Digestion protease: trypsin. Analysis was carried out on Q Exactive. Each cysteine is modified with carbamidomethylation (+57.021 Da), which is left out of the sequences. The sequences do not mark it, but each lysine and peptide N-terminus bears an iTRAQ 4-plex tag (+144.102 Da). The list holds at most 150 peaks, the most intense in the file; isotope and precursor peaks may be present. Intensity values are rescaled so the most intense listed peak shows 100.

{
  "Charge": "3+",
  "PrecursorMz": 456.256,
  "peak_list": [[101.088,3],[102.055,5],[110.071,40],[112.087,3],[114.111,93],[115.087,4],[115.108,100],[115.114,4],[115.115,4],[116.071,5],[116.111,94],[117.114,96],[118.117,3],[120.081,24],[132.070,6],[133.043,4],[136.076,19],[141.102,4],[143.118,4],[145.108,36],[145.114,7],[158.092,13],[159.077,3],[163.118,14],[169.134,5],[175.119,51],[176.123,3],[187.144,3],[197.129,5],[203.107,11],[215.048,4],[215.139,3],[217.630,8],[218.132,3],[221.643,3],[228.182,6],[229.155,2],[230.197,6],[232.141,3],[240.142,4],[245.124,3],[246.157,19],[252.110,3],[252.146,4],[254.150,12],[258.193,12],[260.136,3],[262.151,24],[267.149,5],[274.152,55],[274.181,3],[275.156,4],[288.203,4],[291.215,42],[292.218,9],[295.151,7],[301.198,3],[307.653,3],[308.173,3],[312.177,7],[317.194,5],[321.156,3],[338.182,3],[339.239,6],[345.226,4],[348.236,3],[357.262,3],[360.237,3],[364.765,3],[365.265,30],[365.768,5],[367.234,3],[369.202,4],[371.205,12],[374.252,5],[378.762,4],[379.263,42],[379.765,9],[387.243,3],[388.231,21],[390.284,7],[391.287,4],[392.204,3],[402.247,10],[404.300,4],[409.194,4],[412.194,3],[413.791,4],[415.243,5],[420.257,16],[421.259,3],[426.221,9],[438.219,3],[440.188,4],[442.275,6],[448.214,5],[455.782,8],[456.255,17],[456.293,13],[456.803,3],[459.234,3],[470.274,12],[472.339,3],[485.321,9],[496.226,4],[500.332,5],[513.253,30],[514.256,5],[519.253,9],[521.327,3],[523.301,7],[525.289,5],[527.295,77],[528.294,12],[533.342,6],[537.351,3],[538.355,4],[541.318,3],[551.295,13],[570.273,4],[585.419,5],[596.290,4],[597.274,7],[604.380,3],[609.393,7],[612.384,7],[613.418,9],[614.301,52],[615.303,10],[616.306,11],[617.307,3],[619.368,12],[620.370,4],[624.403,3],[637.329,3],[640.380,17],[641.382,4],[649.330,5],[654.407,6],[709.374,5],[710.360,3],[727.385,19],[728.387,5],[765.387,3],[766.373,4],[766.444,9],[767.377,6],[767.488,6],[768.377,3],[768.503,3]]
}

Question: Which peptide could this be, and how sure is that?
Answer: EPVGILTSNHR, confident

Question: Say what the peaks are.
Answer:
115.108: tag reporter
117.114: tag reporter
116.111: tag reporter
114.111: tag reporter
527.295: b4
274.152: b1
614.301: y5
175.119: y1
110.071: H immonium
145.108: whole tag
513.253: y4
727.385: y6
246.157: a1
640.380: b5
456.255: parent+++
158.092: y1-NH3
254.150: PVG internal
528.294: b4 iso1
371.205: b2
470.274: b3
615.303: y5 iso1
426.221: y3
612.384: a5
295.151: y2-NH3
312.177: y2
597.274: y5-NH3
442.275: a3
102.055: E immonium
709.374: y6-H2O
728.387: y6 iso1
197.129: PV internal
169.134: PV-CO internal
514.256: y4 iso1
409.194: y3-NH3
496.226: y4-NH3
596.290: y5-H2O
115.115: tag reporter
275.156: b1 iso1
115.114: tag reporter
641.382: b5 iso1
440.188: TSNH internal
215.139: LT internal
187.144: LT-CO internal
112.087: R-NH3 immonium
307.653: y5++
176.123: y1 iso1
710.360: y6-NH3
118.117: tag reporter iso1
252.110: NH internal
367.234: PVGI internal

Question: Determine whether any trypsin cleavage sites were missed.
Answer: None present.

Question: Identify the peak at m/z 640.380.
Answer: The identity of the m/z 640.380 peak is b5: the first 5 residues (EPVGI), charge 1+.